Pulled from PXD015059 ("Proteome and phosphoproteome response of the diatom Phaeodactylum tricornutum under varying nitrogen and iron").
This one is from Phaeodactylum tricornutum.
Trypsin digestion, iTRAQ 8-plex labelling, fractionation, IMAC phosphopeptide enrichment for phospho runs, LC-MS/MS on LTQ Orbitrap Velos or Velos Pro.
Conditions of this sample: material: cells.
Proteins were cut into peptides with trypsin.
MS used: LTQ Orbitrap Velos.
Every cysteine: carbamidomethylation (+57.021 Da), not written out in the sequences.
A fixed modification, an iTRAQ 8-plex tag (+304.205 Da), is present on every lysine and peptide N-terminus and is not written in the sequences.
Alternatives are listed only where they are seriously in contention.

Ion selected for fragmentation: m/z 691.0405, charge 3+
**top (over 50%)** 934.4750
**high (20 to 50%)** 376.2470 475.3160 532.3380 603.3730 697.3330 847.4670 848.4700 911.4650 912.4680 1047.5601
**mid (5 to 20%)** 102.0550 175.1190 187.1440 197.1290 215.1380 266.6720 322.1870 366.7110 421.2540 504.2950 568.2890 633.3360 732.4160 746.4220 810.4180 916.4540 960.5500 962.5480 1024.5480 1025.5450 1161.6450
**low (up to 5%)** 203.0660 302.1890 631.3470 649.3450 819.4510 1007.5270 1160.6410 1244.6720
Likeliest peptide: AVGAESDLLTLEM(ox)VFR
Match probability: 99%
Chemical formula: C84[13C]7H151N22[15N]O29S
Calculated monoisotopic mass: 2070.0974 Da
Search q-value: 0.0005
Protein: Peptidase M41 domain-containing protein (PHATRDRAFT_16471, B7GCP0)
Protein positions: 137-152
Measured neutral mass: 2070.100 Da
Stretches of unproven order: none
Interpreted peaks: b7 934.4750 | y7 M+1 912.4680 | b8 1047.5601 | y7-CH4SO 847.4670 | y7 911.4650 | b1 376.2470 | b2 475.3160 | b4 603.3730 | y5 697.3330 | b3 532.3380 | y6 810.4180 | b5 732.4160 | y1 175.1190 | y5-CH4SO 633.3360 | y6-CH4SO 746.4220 | y8-CH4SO 960.5500 | y2 322.1870 | int. LT-CO 187.1440 | y8 1024.5480 | immonium E 102.0550 | y4 568.2890 | int. LT 215.1380 | y4-CH4SO 504.2950 | b9 M+1 1161.6450 | y3 421.2540 | int. LT-H2O 197.1290 | int. SD 203.0660 | b9 1160.6410 | b6 819.4510 | y8-NH3 1007.5270